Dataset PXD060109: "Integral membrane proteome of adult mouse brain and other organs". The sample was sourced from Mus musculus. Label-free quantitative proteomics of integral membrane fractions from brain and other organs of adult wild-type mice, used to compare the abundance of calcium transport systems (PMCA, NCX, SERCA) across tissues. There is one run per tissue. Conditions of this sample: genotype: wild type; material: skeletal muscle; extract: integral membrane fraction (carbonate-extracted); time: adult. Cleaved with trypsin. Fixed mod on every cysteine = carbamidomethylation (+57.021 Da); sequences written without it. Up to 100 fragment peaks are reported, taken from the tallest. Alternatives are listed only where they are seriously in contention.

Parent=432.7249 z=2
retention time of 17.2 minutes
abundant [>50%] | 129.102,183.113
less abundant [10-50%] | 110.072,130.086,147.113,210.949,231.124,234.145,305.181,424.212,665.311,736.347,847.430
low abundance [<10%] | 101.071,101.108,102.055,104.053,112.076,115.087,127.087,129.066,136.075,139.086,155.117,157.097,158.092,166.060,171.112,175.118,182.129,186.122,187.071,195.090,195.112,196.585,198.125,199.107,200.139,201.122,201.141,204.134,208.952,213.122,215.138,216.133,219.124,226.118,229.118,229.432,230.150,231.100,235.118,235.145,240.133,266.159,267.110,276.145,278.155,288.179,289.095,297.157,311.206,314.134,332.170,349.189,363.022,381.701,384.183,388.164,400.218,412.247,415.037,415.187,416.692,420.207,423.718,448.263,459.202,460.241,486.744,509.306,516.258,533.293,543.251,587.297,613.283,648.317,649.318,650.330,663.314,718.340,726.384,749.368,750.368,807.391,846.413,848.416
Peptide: KAGCVAMK 99%
Elemental formula: C35H65N11O10S2
Theoretical neutral mass: 863.4357 Da
Share of listed intensity explained: 48%
Backbone bonds with an ion: 6 of 7
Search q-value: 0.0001
From protein: Macrophage mannose receptor 1 (Mrc1, Q61830)
Residues: 597-604
Organism: Mus musculus
Observed mass: 863.435 Da
Identified fragments: 101.108 a1 | 104.053 imm M | 129.102 y1-H2O | 130.086 y1-NH3 | 147.113 y1 | 182.129 b2-H2O | 183.113 b2-NH3 | 200.139 b2 | 240.133 b3-NH3 | 278.155 y2 | 289.095 int. AGC | 349.189 y3 | 388.164 int. AGCV | 423.718 p-H2O 2+ | 424.212 p-NH3 2+ | 448.263 y4 | 516.258 b5 | 587.297 b6 | 665.311 y6 | 718.340 b7 | 736.347 y7